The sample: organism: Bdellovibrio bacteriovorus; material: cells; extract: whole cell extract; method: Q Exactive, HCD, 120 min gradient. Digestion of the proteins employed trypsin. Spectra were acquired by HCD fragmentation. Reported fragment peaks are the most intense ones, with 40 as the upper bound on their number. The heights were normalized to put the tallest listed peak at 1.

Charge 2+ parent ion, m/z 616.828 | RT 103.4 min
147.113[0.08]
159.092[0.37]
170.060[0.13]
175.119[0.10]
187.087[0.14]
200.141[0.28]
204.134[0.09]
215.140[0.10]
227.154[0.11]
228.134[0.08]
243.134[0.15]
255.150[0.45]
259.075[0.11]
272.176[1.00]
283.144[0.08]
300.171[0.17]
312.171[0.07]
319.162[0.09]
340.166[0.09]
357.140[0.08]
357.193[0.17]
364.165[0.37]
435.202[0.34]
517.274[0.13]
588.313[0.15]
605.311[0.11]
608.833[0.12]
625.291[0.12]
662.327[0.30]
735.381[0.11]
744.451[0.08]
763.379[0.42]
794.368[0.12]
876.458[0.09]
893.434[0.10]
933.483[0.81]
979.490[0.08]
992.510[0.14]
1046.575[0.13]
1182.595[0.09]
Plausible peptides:
1) WIGLTGGIAC[+57.0215]GK (confidence 0.99)
Explained intensity: 60%
Cleavages seen: 10 of 11
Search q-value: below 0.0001
Protein: Dephospho-CoA kinase (coaE, Q6MIK8)
Position in protein: 3-14
Order not shown by the fragments: G7-I8
Peak identities: 272.176 a2, 933.483 y10, 763.379 y8, 364.165 y3, 159.092 immonium W, 435.202 y4, 662.327 y7, 300.171 b2, 357.193 b3, 1046.575 y11, 605.311 y6, 215.140 internal LT, 204.134 y2, 876.458 y9, 228.134 internal GGI, 147.113 y1